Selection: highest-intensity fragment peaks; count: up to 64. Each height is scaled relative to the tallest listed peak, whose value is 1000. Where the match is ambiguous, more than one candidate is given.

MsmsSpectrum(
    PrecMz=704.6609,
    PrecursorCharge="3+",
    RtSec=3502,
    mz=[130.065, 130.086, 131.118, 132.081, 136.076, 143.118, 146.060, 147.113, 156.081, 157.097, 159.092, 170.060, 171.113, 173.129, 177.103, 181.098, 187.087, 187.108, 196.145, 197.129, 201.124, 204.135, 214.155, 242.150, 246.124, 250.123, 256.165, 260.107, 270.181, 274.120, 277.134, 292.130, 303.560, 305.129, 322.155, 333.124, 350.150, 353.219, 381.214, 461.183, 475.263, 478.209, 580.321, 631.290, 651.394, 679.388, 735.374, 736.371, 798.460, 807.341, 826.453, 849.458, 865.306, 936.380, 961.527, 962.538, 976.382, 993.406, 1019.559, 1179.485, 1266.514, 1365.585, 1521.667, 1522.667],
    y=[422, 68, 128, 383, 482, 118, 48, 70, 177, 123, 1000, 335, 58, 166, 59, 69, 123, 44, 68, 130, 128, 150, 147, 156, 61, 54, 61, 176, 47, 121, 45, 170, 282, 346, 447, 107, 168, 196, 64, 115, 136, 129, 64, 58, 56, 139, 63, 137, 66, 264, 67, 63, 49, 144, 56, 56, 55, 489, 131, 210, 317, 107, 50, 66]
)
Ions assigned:
  130.09 y1-NH3
  136.08 imm(Y)
  143.12 int. IG-CO
  147.11 y1
  157.10 int. GV
  159.09 imm(W)
  171.11 int. IG
  187.11 y2-NH3
  204.14 y2
  214.16 int. QI-CO
  242.15 int. QI
  246.12 int. SW-CO
  256.17 int. GVV
  270.18 int. IGV
  274.12 int. SW
  292.13 int. YQ
  322.16 a2
  350.15 b2
  461.18 b3-NH3
  475.26 y4
  478.21 b3
  631.29 b5-NH3
  807.34 y7
  936.38 y8
  976.38 y9-NH3
  993.41 y9
  1179.49 y10
  1266.51 y11
  1365.59 y12
  1521.67 y14
  1522.67 b13
Potential peptides:
1. WYQIGVVSWGEGC[Carbamidomethyl]DRN[Deamidated]GK	99%
Modifications: carbamidomethylation on C13 and deamidation on N16; Calculated monoisotopic mass: 2110.9531 Da; Error: +3.7 ppm; Intensity explained: 56%; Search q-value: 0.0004; Source protein: Prothrombin (F2, F7BFJ1); Species: Equus caballus; Observed mass: 2110.961 Da; Residues the ladder does not order: W1-Y2, G5-V6, G12-C13, R15-N16

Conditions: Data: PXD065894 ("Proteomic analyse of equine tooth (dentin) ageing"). Organism(s): Equus caballus. Recorded for this sample: material: dentin. The protein sample was treated with trypsin for digestion. Run on Q Exactive HF.